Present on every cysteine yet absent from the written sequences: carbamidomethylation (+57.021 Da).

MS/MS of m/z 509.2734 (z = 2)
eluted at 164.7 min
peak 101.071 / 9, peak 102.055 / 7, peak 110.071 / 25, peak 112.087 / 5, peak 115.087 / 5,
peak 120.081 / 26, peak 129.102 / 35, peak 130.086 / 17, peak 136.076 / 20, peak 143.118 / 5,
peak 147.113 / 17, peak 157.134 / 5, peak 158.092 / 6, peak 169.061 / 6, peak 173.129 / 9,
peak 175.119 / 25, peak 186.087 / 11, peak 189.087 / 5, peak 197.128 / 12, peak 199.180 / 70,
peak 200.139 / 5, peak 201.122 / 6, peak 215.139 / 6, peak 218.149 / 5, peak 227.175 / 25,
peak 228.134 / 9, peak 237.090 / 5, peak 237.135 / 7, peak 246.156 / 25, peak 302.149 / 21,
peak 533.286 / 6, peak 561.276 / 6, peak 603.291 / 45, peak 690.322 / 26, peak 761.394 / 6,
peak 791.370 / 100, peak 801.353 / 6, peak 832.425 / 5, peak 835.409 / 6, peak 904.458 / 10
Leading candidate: LLTSPMEAR
ID confidence: 0.99
Chemical formula: C43H76N12O14S; Monoisotopic mass: 1016.5325 Da; Error: -0.2 ppm; Matched intensity: 60%; Backbone bonds with an ion: 6 of 8; Protein: Dynein regulatory complex protein 10 (IQCD, Q96DY2); Location: 198-206; Organism: Homo sapiens; Stretches of unproven order: P5-E7
Matched peaks: 102.055 (immonium E), 112.087 (immonium R-NH3), 158.092 (y1-NH3+), 175.119 (y1+), 189.087 (internal TS), 197.128 (internal LT-H2O), 199.180 (a2+), 215.139 (internal LT), 227.175 (b2+), 246.156 (y2+), 302.149 (y5++), 603.291 (y5+), 690.322 (y6+), 791.370 (y7+), 904.458 (y8+)

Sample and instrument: The sample is from Homo sapiens. The sample: material: ejaculated spermatozoa. The enzyme used for digestion was trypsin. These are HCD spectra.